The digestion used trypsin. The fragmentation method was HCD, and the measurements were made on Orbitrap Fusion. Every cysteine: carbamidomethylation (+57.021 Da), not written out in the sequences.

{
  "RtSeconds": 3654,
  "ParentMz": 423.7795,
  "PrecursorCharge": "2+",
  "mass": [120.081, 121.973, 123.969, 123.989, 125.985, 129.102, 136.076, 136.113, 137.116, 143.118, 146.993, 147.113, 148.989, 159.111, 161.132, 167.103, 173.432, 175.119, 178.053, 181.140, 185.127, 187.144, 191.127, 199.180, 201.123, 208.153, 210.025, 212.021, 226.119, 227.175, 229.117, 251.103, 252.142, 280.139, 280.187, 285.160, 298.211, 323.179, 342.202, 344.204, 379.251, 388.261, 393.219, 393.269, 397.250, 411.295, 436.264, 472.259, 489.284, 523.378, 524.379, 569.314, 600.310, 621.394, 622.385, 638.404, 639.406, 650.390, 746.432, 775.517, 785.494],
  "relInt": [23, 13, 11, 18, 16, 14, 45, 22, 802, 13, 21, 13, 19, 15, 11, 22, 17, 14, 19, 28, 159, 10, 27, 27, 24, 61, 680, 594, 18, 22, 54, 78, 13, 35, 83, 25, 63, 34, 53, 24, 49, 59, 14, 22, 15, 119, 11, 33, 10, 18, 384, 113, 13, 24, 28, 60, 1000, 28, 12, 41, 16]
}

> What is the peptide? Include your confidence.
AK[Label:13C(6)15N(2)]DLILR[Label:13C(6)15N(4)] [99%]

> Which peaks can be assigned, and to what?
y1 = 185.127 | y2 = 298.211 | y3 = 411.295 | y4 = 524.379 | y5 = 639.406 | y6 = 775.517 | y6^2 = 388.261 | b2 = 208.153 | b3 = 323.179 | b4 = 436.264 | y5-H2O = 621.394 | y5-NH3 = 622.385 | b2-NH3 = 191.127 | internal DLI = 342.202

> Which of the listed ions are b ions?
b2, b3 and b4.

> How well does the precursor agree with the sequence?
Theory gives m/z 423.7800; the error is then -1.1 ppm.

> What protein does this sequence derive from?
Serine/threonine-protein kinase 38 (STK38, Q15208), residues 353 to 359; it is shared, with other genes numbering 1.